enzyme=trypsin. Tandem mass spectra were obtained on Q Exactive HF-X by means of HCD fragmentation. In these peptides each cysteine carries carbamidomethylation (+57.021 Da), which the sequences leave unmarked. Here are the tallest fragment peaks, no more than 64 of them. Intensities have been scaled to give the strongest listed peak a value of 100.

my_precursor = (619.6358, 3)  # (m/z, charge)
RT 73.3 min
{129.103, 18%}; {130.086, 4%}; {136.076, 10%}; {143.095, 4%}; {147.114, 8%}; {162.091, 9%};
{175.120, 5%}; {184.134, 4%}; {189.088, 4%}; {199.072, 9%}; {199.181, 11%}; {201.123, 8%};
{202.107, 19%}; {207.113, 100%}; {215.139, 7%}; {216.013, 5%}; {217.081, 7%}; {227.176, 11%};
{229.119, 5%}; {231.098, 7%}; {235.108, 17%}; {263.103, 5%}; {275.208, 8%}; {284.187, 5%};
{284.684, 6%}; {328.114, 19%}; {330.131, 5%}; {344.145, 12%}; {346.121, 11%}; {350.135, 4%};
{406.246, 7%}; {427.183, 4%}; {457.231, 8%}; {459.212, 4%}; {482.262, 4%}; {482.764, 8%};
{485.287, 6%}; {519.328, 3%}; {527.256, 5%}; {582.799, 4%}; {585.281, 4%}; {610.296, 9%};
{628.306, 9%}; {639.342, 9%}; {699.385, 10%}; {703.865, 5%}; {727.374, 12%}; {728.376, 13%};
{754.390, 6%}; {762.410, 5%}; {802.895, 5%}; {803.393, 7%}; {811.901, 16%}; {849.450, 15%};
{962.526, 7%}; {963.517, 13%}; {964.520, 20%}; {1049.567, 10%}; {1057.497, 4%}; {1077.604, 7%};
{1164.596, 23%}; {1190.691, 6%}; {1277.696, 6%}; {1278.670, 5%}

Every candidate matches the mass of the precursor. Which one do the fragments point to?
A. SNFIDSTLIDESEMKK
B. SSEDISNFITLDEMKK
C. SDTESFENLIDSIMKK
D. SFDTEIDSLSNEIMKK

Selected: D, SFDTEIDSLSNEIMKK. Per candidate, the matched b and y ions number 3 for A, 3 for B, 4 for C and 16 for D.

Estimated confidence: confident, 99%
Ion assignments: y1 (147.114), y2 (275.208), y3 (406.246), y4 (519.328), y6 (762.410), y7 (849.450), y8 (962.526), y9 (1049.567), y10 (1164.596), y10(2+) (582.799), y11(2+) (639.342), y12(2+) (703.865), y13(2+) (754.390), y14(2+) (811.901), b2 (235.108), b3 (350.135), y1-18 (129.103), y1-17 (130.086), y14-18(2+) (802.895), y14-17(2+) (803.393), a2 (207.113), int(DT-28) (189.088), int(DT-18) (199.072), int(SL) (201.123), int(DT) (217.081), int(ID) (229.119), int(TE) (231.098), int(FD) (263.103), int(DTEI) (459.212)
Probable co-eluting peptide: ERPSGTVVDDIIILPEEAVYKK (4+), giving b5 (527.256), b6 (628.306), b7 (727.374), y8 (963.517)